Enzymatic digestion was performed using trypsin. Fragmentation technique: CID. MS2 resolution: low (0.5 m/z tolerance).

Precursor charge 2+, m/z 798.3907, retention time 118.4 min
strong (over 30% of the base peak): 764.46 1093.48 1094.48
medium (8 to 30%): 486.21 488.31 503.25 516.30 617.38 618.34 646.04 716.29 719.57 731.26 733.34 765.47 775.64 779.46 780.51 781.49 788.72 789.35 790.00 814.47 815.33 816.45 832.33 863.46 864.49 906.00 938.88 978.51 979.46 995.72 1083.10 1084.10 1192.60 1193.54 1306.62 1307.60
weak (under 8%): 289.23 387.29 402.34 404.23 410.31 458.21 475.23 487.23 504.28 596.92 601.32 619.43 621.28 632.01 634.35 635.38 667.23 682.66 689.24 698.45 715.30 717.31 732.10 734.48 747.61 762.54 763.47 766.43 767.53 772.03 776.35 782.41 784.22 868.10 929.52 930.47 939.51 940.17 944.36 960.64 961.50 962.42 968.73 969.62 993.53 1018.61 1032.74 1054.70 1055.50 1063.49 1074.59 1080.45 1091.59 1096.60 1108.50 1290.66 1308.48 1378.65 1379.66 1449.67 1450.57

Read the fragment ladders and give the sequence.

Since the precursor at m/z 798.3907 has charge 2+, its neutral mass is 1594.767 Da.

y series read C-terminus first; origin at water plus a proton (19.018):
y? 289.23: +270.21 = a gap that may be N + R (this step gives no order)
y? 402.34: +113.11 = L/I
y? 516.30: +113.96 = N
y? 617.38: +101.08 = T
y? 764.46: +147.08 = F
y? 863.46: +99.00 = V
y? 978.51: +115.05 = D
y? 1093.48: +114.97 = D
y? 1192.60: +99.12 = V
y? 1306.62: +114.02 = N
End of the y ladder to MH+: 289.15 = a gap that may be C(+57.02) + E (this step gives no order)

b ions: N-terminus first, starting mass one proton (1.007):
b? 404.23: +403.22 = an unassigned stretch
b? 503.25: +99.02 = V
b? 733.34: +230.09 = a gap that may be D + D, or E + T, or M + V (this step gives no order)
b? 832.33: +98.99 = V
b? 979.46: +147.13 = F
b? 1080.45: +100.99 = T
b? 1307.60: +227.15 = a gap that may be A + R, or K/Q + V, or L/I + N (this step gives no order)
b? 1378.65: +71.05 = A
b? 1449.67: +71.02 = A
Taking water and the last b ion from MH+ leaves 128.09 = K/Q

That gives [289.15]NVDDVFTNLAA(K/Q); these steps do not settle the rest. Leu and Ile weigh the same, so both are written L.

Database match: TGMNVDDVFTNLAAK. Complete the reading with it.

289.15: TGM, 289.110 by calculation
The peptide's calculated mass is 1594.766 Da.

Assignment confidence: 99%
Peaks accounted for: y(10) (1093.48), y(7) (764.46), y(10) M+1 (1094.48), y(9) (978.51), y(7) M+1 (765.47), y(6) (617.38), b(5) (503.25), y(11) (1192.60), y(8) (863.46), precursor-H2O^2+ (789.35), b(5)-NH3 (486.21), b(9) (979.46), b(8) (832.33), b(7) (733.34), y(12) (1306.62), y(13)^2+ (719.57), b(12) (1307.60), b(7)-NH3 (716.29), y(5) (516.30), y(11) M+1 (1193.54), y(8) M+1 (864.49), b(10)-NH3 (1063.49), b(14) (1449.67), b(13) (1378.65), b(4) (404.23), b(14) M+1 (1450.57), b(7)-H2O (715.30), b(6)-NH3 (601.32), b(5)-NH3 M+1 (487.23), b(10) (1080.45), b(7)-NH3 M+1 (717.31), y(11)^2+ (596.92), y(3) (289.23), b(13) M+1 (1379.66), b(12)-NH3 (1290.66), a(5) (475.23), b(5) M+1 (504.28), y(4) (402.34), b(4)-NH3 (387.29), b(7) M+1 (734.48), b(12) M+1 (1308.48)